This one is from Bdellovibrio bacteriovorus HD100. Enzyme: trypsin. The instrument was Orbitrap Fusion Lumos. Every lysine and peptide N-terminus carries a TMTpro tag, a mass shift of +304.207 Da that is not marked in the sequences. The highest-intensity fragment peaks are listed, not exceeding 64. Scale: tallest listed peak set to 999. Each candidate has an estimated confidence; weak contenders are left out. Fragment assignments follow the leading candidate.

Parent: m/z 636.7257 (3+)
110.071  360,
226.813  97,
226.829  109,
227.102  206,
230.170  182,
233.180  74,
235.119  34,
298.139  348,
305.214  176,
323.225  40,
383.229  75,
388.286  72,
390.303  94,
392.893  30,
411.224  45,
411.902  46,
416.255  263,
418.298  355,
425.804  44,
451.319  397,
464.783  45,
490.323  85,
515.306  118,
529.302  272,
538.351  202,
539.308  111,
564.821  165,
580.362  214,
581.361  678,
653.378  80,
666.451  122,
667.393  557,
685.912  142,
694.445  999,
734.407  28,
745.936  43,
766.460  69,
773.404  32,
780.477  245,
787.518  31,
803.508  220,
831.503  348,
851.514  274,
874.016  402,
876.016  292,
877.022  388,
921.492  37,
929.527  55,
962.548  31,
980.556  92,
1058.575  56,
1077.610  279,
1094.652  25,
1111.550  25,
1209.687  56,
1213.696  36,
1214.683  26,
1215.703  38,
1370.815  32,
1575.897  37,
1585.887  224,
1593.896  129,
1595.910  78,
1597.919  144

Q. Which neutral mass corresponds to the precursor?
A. (m/z − 1.00728) × 3 = 1907.155 Da.

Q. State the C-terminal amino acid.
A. K = lysine.

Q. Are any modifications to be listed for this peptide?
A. Negative.

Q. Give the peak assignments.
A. 451.319 y1, 538.351 y2, 653.378 y3, 766.460 y4, 929.527 y5, 1058.575 y6, 745.936 y7++, 418.298 b1, 425.804 b2++, 490.323 b3++, 1370.815 b6, 685.912 b6++, 390.303 a1, 305.214 intact tag

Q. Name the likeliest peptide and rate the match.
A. LKEYLDSK
Est. probability: 0.99

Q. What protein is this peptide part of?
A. Adenylate cyclase, putative (cyaB, Q6MRJ8), residues 600 to 607.